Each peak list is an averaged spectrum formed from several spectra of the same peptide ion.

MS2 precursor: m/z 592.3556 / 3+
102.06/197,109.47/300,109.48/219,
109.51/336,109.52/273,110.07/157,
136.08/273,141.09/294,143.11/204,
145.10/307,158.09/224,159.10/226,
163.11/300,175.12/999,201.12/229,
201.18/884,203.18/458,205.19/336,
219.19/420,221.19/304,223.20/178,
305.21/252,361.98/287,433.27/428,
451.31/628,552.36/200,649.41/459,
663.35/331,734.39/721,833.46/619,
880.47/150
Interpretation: (+304.21)-QTEAVPPVPTK(+304.21) - 99%
Formula: C66[13C]14H135N19[15N]2O23; Monoisotopic mass: 1774.0450 Da; Explained intensity: 34%; Backbone bonds with an ion: 7 of 10; Source protein: Probable elongation factor 1-gamma 2 (At1g57720, Q9FVT2); Protein's organism: Arabidopsis thaliana
Marked peaks: 102.06 [immonium E], 305.21 [whole tag], 433.27 [b1], 451.31 [y1], 552.36 [y2], 649.41 [y3], 663.35 [b3], 734.39 [b4], 833.46 [b5]

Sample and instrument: The sample was sourced from Arabidopsis thaliana. Dissociation method: HCD.